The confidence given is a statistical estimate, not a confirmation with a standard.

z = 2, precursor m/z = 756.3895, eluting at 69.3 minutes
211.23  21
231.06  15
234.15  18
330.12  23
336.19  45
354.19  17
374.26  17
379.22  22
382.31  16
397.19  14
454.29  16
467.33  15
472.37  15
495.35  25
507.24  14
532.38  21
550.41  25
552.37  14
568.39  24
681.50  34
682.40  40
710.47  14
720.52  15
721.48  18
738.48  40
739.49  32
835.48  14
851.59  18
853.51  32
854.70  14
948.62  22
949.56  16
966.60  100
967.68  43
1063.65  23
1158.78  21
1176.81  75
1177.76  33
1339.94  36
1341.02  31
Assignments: 336.19 -> y3 +YPG, 382.31 -> b5, 495.35 -> b6 +L, 552.37 -> b7 +G, 681.50 -> b8 +E, 738.48 -> b9 +G, 851.59 -> b10 +L, 966.60 -> b11 +D, 1063.65 -> b12 +P, 1176.81 -> b13 +L, 1339.94 -> b14 +Y, 211.23 -> b3-17, 720.52 -> b9-18, 948.62 -> b11-18, 1158.78 -> b13-18, 467.33 -> a6, 710.47 -> a9, 949.56 -> b11-18+i, 967.68 -> b11+i, 1177.76 -> b13+i, 1341.02 -> b14+i
Call: IGGGPLGEGLDPLYPG (prob. 99%)
PTMs: none; Calculated monoisotopic mass: 1510.7668 Da; Precursor mass error: -1.5 ppm; Intensity explained: 63%; Backbone bonds with an ion: 10 of 15; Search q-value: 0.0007; Measured neutral mass: 1510.764 Da; Specificity: one end was not made by the enzyme

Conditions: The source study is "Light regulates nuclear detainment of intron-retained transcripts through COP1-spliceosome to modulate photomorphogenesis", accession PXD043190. The sample is from Arabidopsis thaliana. For digestion, trypsin was used. Data were collected with HCD fragmentation on Orbitrap Fusion. MS2 resolution: low (0.5 m/z tolerance).